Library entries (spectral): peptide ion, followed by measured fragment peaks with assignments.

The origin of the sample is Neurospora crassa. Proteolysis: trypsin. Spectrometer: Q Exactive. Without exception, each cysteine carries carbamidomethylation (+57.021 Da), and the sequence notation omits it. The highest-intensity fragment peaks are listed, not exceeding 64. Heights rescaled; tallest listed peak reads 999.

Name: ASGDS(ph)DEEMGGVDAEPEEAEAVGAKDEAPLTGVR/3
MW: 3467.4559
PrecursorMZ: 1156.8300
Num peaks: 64
102.056 164 imm E
129.103 518
136.076 531
147.113 168
159.077 185 b2
173.072 154
174.059 170
175.119 457 y1
187.072 197 internal DA
199.108 197 internal EP-CO
201.087 252 internal AE
227.103 412 internal EP
313.691 198
314.098 168
330.129 138 internal EEA
331.211 178 y3
356.146 550 internal EPE
357.103 190
419.206 226
427.182 312 internal AEPE
432.258 319 y4
444.139 150
486.148 175
497.165 156
515.173 140 b6-H3PO4
534.230 263
556.228 280 internal PEEAE
561.301 180
626.203 278
627.273 308
630.232 157
630.730 169
639.243 167
642.394 666 y6
644.217 213 b7-H3PO4
663.270 170
680.307 142
692.385 139 y14²⁺
713.433 391 y7
755.244 250
773.258 286 b8-H3PO4
792.312 144
792.430 134 y16²⁺
842.474 485 y8
856.949 147 y17²⁺
957.507 475 y9
963.380 140
964.385 153
969.995 998 y19²⁺
973.465 193
1070.029 202 y21²⁺
1085.609 302 y10
1103.505 215
1108.047 141
1127.551 204 y22²⁺
1213.656 999 y12
1234.110 178 y25²⁺
1277.472 175
1312.730 274 y13
1360.600 137
1383.763 239 y14
1583.844 155 y16
1938.986 177 y19
1939.964 181
Conf.: 85%
Not ruled out: AS(ph)GDSDEEMGGVDAEPEEAEAVGAKDEAPLTGVR (15%)